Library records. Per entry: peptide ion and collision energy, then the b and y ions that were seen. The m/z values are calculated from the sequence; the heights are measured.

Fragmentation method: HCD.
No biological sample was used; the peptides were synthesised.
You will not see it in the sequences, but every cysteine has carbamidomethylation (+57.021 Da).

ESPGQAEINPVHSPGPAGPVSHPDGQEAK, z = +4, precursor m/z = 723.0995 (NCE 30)
#1 147.113 (6) (y1)
#2 217.082 (5) (b2)
#3 218.150 (17) (y2)
#4 372.680 (5) (y7++)
#5 441.209 (6) (y8++)
#6 463.897 (2) (y14+++)
#7 484.725 (5) (y9++)
#8 515.255 (9) (y16+++)
#9 532.273 (11) (y5)
#10 544.266 (1) (y17+++)
#11 582.786 (8) (y11++)
#12 589.952 (20) (y18+++)
#13 611.297 (8) (y12++)
#14 647.299 (2) (y6)
#15 655.326 (23) (y20+++)
#16 693.340 (24) (y21+++)
#17 695.341 (17) (y14++)
#18 723.852 (12) (y15++)
#19 731.035 (15) (y22+++)
#20 744.352 (48) (y7)
#21 772.379 (100) (y16++)
#22 774.049 (26) (y23+++)
#23 797.728 (56) (y24+++)
#24 815.895 (40) (y17++)
#25 840.414 (8) (y25+++)
#26 848.402 (5) (b26+++)
#27 859.421 (20) (y26+++)
#28 881.411 (6) (y8)
#29 884.424 (28) (y18++)
#30 891.772 (15) (y27+++)
#31 968.443 (8) (y9)
#32 982.485 (14) (y20++)
#33 1039.506 (6) (y21++)
#34 1096.048 (4) (y22++)
#35 1160.569 (2) (y23++)
#36 1164.564 (7) (y11)
#37 1221.586 (6) (y12)
#38 1543.750 (3) (y16)

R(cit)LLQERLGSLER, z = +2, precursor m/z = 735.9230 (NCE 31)
#1 175.119 (100) (y1)
#2 271.176 (11) (b2)
#3 304.162 (3) (y2)
#4 384.261 (12) (b3)
#5 415.746 (19) (y7++)
#6 417.246 (4) (y3)
#7 504.278 (3) (y4)
#8 561.299 (21) (y5)
#9 600.838 (11) (y10++)
#10 648.867 (14) (b11++)
#11 657.380 (49) (y11++)
#12 674.383 (21) (y6)
#13 797.463 (3) (b6)
#14 830.484 (17) (y7)
#15 959.527 (3) (y8)
#16 1200.670 (3) (y10)
#17 1296.727 (39) (b11)

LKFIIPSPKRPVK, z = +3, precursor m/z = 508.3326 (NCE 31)
#1 147.113 (12) (y1)
#2 242.186 (20) (b2)
#3 246.181 (2) (y2)
#4 343.234 (2) (y3)
#5 362.745 (9) (y6++)
#6 389.255 (9) (b3)
#7 406.261 (2) (y7++)
#8 454.787 (58) (y8++)
#9 502.339 (10) (b4)
#10 511.329 (36) (y9++)
#11 567.872 (15) (y10++)
#12 615.423 (2) (b5)
#13 641.406 (100) (y11++)
#14 705.453 (10) (y12++)
#15 724.483 (9) (y6)
#16 811.515 (4) (y7)
#17 908.568 (39) (y8)
#18 1021.652 (3) (y9)

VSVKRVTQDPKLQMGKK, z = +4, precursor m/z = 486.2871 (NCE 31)
#1 147.113 (13) (y1)
#2 187.108 (7) (b2)
#3 275.208 (2) (y2)
#4 332.229 (2) (y3)
#5 352.710 (2) (y6++)
#6 416.757 (5) (y7++)
#7 451.273 (1) (b12+++)
#8 458.259 (8) (y12+++)
#9 463.270 (6) (y4)
#10 465.284 (100) (y8++)
#11 507.291 (73) (b9++)
#12 552.991 (3) (y14+++)
#13 555.817 (1) (b10++)
#14 586.014 (9) (y15+++)
#15 591.328 (6) (y5)
#16 599.345 (4) (b16+++)
#17 615.024 (27) (y16+++)
#18 619.864 (3) (b11++)
#19 704.412 (13) (y6)
#20 805.956 (1) (b14++)
#21 832.507 (4) (y7)
#22 1013.574 (3) (b9)

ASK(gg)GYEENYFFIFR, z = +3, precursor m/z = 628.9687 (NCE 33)
#1 159.076 (3) (b2)
#2 175.119 (11) (y1)
#3 291.674 (2) (y4++)
#4 322.187 (18) (y2)
#5 365.208 (2) (y5++)
#6 401.214 (5) (b3)
#7 435.271 (33) (y3)
#8 458.236 (1) (b4)
#9 497.217 (1) (b8++)
#10 578.749 (3) (b9++)
#11 582.340 (100) (y4)
#12 621.299 (6) (b5)
#13 729.408 (80) (y5)
#14 750.342 (7) (b6)
#15 879.384 (9) (b7)
#16 892.472 (19) (y6)
#17 993.427 (13) (b8)
#18 1006.515 (10) (y7)
#19 1135.557 (2) (y8)
#20 1156.491 (5) (b9)

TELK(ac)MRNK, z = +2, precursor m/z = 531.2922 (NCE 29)
#1 147.113 (11) (y1)
#2 231.098 (93) (b2)
#3 261.156 (9) (y2)
#4 344.182 (10) (b3)
#5 359.705 (8) (y5++)
#6 416.247 (100) (y6++)
#7 417.257 (15) (y3)
#8 458.239 (3) (b7++)
#9 480.768 (28) (y7++)
#10 514.287 (10) (b4)
#11 548.297 (56) (y4)
#12 645.328 (2) (b5)
#13 718.403 (67) (y5)
#14 801.429 (8) (b6)
#15 831.487 (100) (y6)
#16 915.472 (9) (b7)
#17 960.530 (6) (y7)

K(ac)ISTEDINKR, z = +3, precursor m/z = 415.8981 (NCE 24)
#1 175.119 (2) (y1)
#2 265.674 (6) (y4++)
#3 284.197 (8) (b2)
#4 303.214 (2) (y2)
#5 323.188 (5) (y5++)
#6 371.229 (2) (b3)
#7 387.709 (5) (y6++)
#8 417.257 (10) (y3)
#9 438.233 (10) (y7++)
#10 481.749 (100) (y8++)
#11 530.341 (4) (y4)
#12 538.291 (18) (y9++)
#13 645.368 (8) (y5)
#14 716.346 (4) (b6)
#15 774.410 (8) (y6)
#16 875.458 (2) (y7)
#17 962.490 (1) (y8)

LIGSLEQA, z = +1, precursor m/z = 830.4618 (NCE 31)
#1 218.114 (64) (y2)
#2 227.175 (76) (b2)
#3 284.197 (36) (b3)
#4 347.156 (44) (y3)
#5 371.229 (100) (b4)
#6 484.313 (36) (b5)

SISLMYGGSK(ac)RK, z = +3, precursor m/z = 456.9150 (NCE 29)
#1 147.113 (3) (y1)
#2 201.123 (43) (b2)
#3 288.155 (3) (b3)
#4 337.701 (6) (y6++)
#5 419.233 (26) (y7++)
#6 484.753 (42) (y8++)
#7 541.295 (12) (y9++)
#8 560.352 (2) (y4)
#9 584.811 (100) (y10++)
#10 617.373 (7) (y5)
#11 641.353 (2) (y11++)
#12 674.394 (45) (y6)
#13 837.458 (37) (y7)
#14 968.498 (19) (y8)

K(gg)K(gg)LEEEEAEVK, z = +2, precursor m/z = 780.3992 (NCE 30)
#1 147.113 (29) (y1)
#2 246.181 (45) (y2)
#3 375.224 (12) (y3)
#4 446.261 (14) (y4)
#5 485.283 (39) (b2)
#6 557.772 (12) (b7++)
#7 575.304 (13) (y5)
#8 593.291 (23) (b8++)
#9 598.367 (24) (b3)
#10 657.812 (23) (b9++)
#11 704.346 (11) (y6)
#12 707.346 (8) (b10++)
#13 727.410 (10) (b4)
#14 833.389 (27) (y7)
#15 962.431 (38) (y8)
#16 1075.515 (100) (y9)
#17 1114.537 (16) (b7)
#18 1185.575 (17) (b8)
#19 1314.617 (28) (b9)
#20 1413.686 (13) (b10)

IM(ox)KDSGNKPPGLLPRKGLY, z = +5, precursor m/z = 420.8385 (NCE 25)
#1 182.081 (35) (y1)
#2 252.628 (6) (b4++)
#3 261.127 (5) (b2)
#4 296.144 (2) (b5++)
#5 329.836 (6) (b9+++)
#6 367.221 (9) (y6++)
#7 371.897 (4) (y10+++)
#8 404.248 (62) (y11+++)
#9 423.763 (6) (y7++)
#10 445.724 (8) (b8++)
#11 446.947 (2) (y12+++)
#12 456.583 (1) (b13+++)
#13 480.305 (4) (y8++)
#14 484.961 (4) (y13+++)
#15 494.250 (4) (b9++)
#16 503.968 (14) (y14+++)
#17 508.816 (16) (y9++)
#18 532.979 (22) (y15+++)
#19 557.343 (92) (y10++)
#20 602.673 (12) (b17+++)
#21 605.869 (100) (y11++)
#22 614.019 (2) (y17+++)
#23 627.829 (12) (b12++)
#24 669.916 (2) (y12++)
#25 733.436 (25) (y6)
#26 762.345 (2) (b7)
#27 846.520 (4) (y7)
#28 1016.625 (2) (y9)

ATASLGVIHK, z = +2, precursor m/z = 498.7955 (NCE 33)
#1 147.113 (19) (y1)
#2 173.092 (64) (b2)
#3 244.129 (2) (b3)
#4 284.172 (83) (y2)
#5 331.161 (10) (b4)
#6 333.719 (8) (y6++)
#7 377.235 (15) (y7++)
#8 397.256 (34) (y3)
#9 412.753 (16) (y8++)
#10 463.277 (10) (y9++)
#11 496.324 (11) (y4)
#12 553.346 (100) (y5)
#13 666.430 (46) (y6)
#14 753.462 (96) (y7)
#15 824.499 (94) (y8)
#16 850.478 (3) (b9)
#17 925.547 (6) (y9)

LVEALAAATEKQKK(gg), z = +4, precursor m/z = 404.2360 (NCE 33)
#1 213.160 (82) (b2)
#2 261.156 (52) (y1)
#3 323.206 (12) (y4++)
#4 342.202 (61) (b3)
#5 387.727 (12) (y5++)
#6 389.251 (42) (y2)
#7 401.235 (5) (y10+++)
#8 413.239 (78) (b4)
#9 438.251 (65) (y6++)
#10 473.769 (82) (y7++)
#11 509.288 (92) (y8++)
#12 517.309 (32) (y3)
#13 526.324 (18) (b5)
#14 544.807 (100) (y9++)
#15 597.361 (11) (b6)
#16 601.349 (20) (y10++)
#17 636.867 (12) (y11++)
#18 645.404 (57) (y4)
#19 701.388 (6) (y12++)
#20 774.447 (33) (y5)
#21 840.483 (3) (b9)
#22 875.495 (37) (y6)
#23 946.532 (22) (y7)
#24 1017.569 (12) (y8)
#25 1088.606 (7) (y9)

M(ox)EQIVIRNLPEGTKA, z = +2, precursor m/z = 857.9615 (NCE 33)
#1 218.150 (64) (y2)
#2 277.085 (36) (b2)
#3 319.198 (12) (y3)
#4 376.219 (43) (y4)
#5 405.144 (67) (b3)
#6 505.262 (7) (y5)
#7 518.228 (24) (b4)
#8 602.314 (100) (y6)
#9 617.296 (14) (b5)
#10 719.922 (24) (y13++)
#11 730.380 (7) (b6)
#12 784.444 (12) (y14++)
#13 985.543 (29) (y9)
#14 1000.524 (17) (b8)
#15 1098.627 (43) (y10)
#16 1113.609 (69) (b9)
#17 1197.695 (50) (y11)
#18 1310.779 (24) (y12)
#19 1339.704 (24) (b11)
#20 1396.725 (12) (b12)
#21 1497.773 (12) (b13)